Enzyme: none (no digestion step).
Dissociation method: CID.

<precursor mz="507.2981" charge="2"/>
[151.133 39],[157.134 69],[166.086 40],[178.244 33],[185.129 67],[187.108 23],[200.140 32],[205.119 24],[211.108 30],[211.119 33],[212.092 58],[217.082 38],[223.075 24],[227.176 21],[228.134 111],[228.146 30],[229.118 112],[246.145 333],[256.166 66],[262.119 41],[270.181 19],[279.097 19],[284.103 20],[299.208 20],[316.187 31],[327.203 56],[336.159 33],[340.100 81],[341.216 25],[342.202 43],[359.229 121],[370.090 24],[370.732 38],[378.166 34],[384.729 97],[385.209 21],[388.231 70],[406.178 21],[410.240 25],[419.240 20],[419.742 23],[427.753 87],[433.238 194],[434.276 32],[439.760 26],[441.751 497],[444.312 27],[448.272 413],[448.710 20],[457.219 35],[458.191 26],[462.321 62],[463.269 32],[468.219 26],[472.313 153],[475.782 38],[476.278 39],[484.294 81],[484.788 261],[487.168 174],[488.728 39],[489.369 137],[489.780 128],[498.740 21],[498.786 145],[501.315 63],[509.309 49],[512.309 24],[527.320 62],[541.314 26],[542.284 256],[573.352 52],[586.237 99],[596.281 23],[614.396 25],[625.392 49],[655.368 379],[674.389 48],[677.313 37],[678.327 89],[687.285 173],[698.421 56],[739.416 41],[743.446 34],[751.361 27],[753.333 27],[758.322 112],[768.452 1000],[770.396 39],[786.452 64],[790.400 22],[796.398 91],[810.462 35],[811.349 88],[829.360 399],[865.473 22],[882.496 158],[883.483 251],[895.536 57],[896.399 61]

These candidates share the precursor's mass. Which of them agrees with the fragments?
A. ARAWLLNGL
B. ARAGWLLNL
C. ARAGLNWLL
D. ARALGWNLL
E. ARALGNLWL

B: ARAGWLLNL. For the b and y ions, the match counts are 4 for A, 11 for B, 5 for C, 7 for D and 4 for E.

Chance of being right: 99%
Assigned peaks:
211.119  b2-NH3
227.176  LL internal
228.134  y2-H2O
228.146  b2
229.118  y2-NH3
246.145  y2
341.216  y3-H2O
342.202  y3-NH3
359.229  y3
384.729  b7++
433.238  b8-NH3++
441.751  b8++
463.269  y8-NH3++
472.313  y4
498.786  parent-NH3++
542.284  b5
655.368  b6
768.452  b7
786.452  y7
865.473  b8-NH3
882.496  b8